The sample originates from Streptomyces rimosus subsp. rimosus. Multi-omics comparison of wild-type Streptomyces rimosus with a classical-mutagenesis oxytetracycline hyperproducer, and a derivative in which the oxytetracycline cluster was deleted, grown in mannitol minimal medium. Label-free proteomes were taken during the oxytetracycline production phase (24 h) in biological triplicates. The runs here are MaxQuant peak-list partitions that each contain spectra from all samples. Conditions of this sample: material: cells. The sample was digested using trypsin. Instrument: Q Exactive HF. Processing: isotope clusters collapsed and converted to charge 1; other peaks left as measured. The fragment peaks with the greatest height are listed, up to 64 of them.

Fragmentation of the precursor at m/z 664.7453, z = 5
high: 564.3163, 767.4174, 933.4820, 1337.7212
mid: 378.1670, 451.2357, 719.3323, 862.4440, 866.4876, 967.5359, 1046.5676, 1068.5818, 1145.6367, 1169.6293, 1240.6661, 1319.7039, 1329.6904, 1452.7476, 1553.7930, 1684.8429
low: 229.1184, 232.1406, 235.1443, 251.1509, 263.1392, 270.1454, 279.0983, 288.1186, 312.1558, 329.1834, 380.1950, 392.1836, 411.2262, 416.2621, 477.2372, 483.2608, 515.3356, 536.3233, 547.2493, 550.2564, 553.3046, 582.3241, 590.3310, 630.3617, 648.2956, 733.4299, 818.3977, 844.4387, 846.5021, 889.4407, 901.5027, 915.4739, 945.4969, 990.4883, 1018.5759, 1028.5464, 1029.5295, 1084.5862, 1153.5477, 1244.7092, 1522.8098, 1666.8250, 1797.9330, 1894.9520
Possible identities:
1. IHEALPSGGALVVYDLMTDPATTTVHDVLQR (0.99)
PTMs: none; Monoisotopic mass: 3318.6918 Da; Precursor error: -0.5 ppm; Protein match: Demethylspheroidene O-methyltransferase (crtF1, A0ABY3YU44); Protein positions: 265-295; Organism: Streptomyces rimosus; Precursor neutral mass: 3318.690 Da; Order not fixed by the main ion series: I1-H2, P6-G9, Y14-D15, L29-R31
Ions assigned:
- y12, 1337.7212
- b10, 933.4820
- b5, 564.3163
- y6, 767.4174
- b11, 1046.5676
- y10, 1169.6293
- b9, 862.4440
- y14, 1553.7930
- y9, 1068.5818
- b12, 1145.6367
- y11, 1240.6661
- y7, 866.4876
- y8, 967.5359
- y12-H2O, 1319.7039
- int(VYD), 378.1670
- b4, 451.2357
- y15, 1684.8429
- y13, 1452.7476
- y5, 630.3617
- b10-H2O, 915.4739
- int(PSGGAL), 483.2608
- y4, 515.3356
- int(YD), 279.0983
- y15-H2O, 1666.8250
- b2, 251.1509
- b13, 1244.7092
- b15, 1522.8098
- int(YDL), 392.1836
- y16, 1797.9330
- y3, 416.2621
- int(VY-CO), 235.1443
- int(PAT), 270.1454
- a5, 536.3233
- a11, 1018.5759
- b3, 380.1950
- int(DL), 229.1184
- int(VY), 263.1392
- int(EALP), 411.2262
- int(VVYD), 477.2372
- b9-H2O, 844.4387
- y17-H2O, 1894.9520
- b11-H2O, 1028.5464